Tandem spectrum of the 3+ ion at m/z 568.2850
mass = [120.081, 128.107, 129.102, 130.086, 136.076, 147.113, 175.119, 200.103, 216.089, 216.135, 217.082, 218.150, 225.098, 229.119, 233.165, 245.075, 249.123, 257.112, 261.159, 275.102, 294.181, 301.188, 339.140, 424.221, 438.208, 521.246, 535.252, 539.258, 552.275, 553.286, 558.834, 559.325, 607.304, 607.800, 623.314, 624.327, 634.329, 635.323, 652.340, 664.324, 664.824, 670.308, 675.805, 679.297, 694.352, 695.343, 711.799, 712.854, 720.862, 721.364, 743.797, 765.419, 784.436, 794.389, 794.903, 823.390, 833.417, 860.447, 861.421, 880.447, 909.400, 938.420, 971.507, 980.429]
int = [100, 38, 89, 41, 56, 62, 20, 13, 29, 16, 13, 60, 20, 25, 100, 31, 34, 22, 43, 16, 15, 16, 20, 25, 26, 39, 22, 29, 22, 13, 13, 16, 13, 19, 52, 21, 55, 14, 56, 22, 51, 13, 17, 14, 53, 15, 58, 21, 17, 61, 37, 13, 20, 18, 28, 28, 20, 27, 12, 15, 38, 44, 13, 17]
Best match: SHNVTLIDEAAQNYK (99%)
Mods: none
Precursor error: +0.6 ppm
Cleavages seen: 12 of 14
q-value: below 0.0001
From protein: E3 ubiquitin-protein ligase TRIM31 (Trim31, Q8R0K2)
Position in protein: 124-138
Residues whose order the peaks leave open: S1-H2, N13-Y14
Annotated peaks: 147.113 (y1) | 424.221 (y3) | 552.275 (y4) | 623.314 (y5) | 694.352 (y6) | 823.390 (y7) | 938.420 (y8) | 225.098 (b2) | 339.140 (b3) | 438.208 (b4) | 539.258 (b5) | 652.340 (b6) | 765.419 (b7) | 880.447 (b8) | 129.102 (y1-H2O) | 130.086 (y1-NH3) | 535.252 (y4-NH3) | 521.246 (b5-H2O) | 634.329 (b6-H2O) | 635.323 (b6-NH3) | 136.076 (imm. Y)

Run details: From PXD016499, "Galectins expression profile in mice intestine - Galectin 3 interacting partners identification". Sample origin: Mus musculus. Sample details: strain: C57BL/6; material: jejunum enterocytes. Proteolysis: trypsin. Which fragmentation method? HCD.